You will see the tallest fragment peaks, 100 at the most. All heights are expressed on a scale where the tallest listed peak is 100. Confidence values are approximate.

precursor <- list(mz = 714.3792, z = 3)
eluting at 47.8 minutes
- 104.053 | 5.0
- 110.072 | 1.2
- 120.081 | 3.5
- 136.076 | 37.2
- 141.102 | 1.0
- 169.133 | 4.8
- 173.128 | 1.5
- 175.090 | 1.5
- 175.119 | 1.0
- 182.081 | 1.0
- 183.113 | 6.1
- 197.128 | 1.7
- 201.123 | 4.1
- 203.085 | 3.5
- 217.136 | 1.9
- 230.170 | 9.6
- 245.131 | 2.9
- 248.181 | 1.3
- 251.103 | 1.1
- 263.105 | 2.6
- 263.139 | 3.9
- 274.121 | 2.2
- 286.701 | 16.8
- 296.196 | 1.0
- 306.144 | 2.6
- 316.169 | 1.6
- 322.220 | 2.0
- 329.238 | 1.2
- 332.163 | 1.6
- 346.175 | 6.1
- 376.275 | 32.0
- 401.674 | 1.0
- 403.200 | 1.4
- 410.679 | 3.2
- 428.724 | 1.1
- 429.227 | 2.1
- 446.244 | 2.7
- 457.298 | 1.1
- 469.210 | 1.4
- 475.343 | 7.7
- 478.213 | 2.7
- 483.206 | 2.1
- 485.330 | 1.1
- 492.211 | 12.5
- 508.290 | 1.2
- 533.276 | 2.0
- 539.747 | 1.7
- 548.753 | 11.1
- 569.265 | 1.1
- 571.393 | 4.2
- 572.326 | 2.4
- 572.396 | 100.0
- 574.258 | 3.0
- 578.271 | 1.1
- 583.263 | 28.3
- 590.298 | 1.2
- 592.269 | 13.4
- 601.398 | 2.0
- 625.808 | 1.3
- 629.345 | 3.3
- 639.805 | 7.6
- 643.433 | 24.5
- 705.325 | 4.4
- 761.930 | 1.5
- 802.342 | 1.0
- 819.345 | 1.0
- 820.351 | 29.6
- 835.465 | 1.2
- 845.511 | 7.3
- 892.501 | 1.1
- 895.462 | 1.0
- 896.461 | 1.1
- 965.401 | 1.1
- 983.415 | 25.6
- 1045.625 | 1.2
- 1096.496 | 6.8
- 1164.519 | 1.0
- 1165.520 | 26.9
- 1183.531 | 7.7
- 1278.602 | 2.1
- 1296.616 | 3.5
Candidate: [TMT6plex]-SESGDDYLSLMAAPVK[TMT6plex] [secure, 99%]
Mods: a TMT 6/10/11-plex tag on the N-terminus and a TMT 6/10/11-plex tag on K16 | Molecular formula: C88[13C]8H155N19[15N]2O31S | Monoisotopic mass: 2140.1128 Da | Error: +1.4 ppm | Bond coverage: 13 of 15 | Stretches of unproven order: S1-E2, M11-A12
Ions assigned: imm(M) 104.05, imm(Y) 136.08, int(PV-CO) 169.13, int(LS-CO) 173.13, int(MA-CO) 175.09, int(LS-H2O) 183.11, int(PV) 197.13, int(LS) 201.12, int(MA) 203.09, int(LM-CO) 217.14, cleaved tag 230.17, int(LM) 245.13, int(MAA) 274.12, y3++ 286.70, int(LMA) 316.17, y4++ 322.22, int(SLM) 332.16, y1 376.28, int(SLMA) 403.20, b2 446.24, y2 475.34, b3 533.28, y3 572.40, b4 590.30, y4 643.43, b5 705.33, b6-H2O 802.34, b6 820.35, y6 845.51, b7-H2O 965.40, b7 983.42, y8 1045.63, b8 1096.50, b9-H2O 1165.52, b9 1183.53, b10-H2O 1278.60, b10 1296.62

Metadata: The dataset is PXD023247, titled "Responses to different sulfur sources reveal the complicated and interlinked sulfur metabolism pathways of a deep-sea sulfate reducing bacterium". The sample is from Oceanidesulfovibrio marinus. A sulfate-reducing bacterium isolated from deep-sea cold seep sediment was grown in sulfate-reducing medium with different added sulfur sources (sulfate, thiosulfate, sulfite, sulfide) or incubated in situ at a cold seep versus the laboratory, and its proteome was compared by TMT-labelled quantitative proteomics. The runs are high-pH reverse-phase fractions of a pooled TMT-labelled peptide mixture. Sample details: run type: fraction series; strain: CS1; material: cells. The proteins underwent trypsin digestion. Which instrument and fragmentation? Q Exactive Plus and HCD.